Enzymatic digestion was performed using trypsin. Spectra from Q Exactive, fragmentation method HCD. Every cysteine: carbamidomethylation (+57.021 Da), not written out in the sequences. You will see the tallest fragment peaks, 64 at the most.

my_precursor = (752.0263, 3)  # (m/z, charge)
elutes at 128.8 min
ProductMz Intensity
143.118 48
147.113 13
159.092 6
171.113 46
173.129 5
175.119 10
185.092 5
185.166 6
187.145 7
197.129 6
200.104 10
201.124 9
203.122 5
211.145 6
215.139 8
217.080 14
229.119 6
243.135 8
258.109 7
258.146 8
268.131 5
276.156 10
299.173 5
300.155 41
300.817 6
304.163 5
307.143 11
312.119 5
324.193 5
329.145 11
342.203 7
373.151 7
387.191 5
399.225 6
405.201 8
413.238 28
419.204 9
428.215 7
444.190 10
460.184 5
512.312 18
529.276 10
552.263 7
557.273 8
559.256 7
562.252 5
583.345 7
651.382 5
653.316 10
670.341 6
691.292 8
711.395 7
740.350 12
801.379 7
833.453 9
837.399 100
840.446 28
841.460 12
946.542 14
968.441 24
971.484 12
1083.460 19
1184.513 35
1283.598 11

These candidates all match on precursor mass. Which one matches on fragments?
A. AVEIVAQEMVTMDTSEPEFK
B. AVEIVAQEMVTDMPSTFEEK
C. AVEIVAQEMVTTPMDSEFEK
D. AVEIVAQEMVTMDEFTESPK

Choice B (AVEIVAQEMVTDMPSTFEEK). Matched fragment ions of the b and y series: 14 for A, 20 for B, 14 for C and 14 for D.

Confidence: 0.99
Peak assignments:
  143.118 a2
  147.113 y1
  171.113 b2
  173.129 int VT-CO
  185.092 int PS
  200.104 int AQ
  201.124 int VT
  215.139 int EI-CO
  217.080 int TD
  229.119 int VE
  243.135 int EI
  258.109 int QE
  258.146 y2-H2O
  276.156 y2
  299.173 int VAQ
  300.155 b3
  324.193 int VEI-H2O
  329.145 int AQE
  342.203 int VEI
  387.191 y3-H2O
  405.201 y3
  413.238 b4
  419.204 y7++
  428.215 int VAQE
  460.184 int AQEM
  512.312 b5
  552.263 y4
  562.252 int PSTFE
  583.345 b6
  653.316 y5
  691.292 int PSTFEE
  711.395 b7
  740.350 y6
  837.399 y7
  840.446 b8
  968.441 y8
  971.484 b9
  1083.460 y9
  1184.513 y10
  1283.598 y11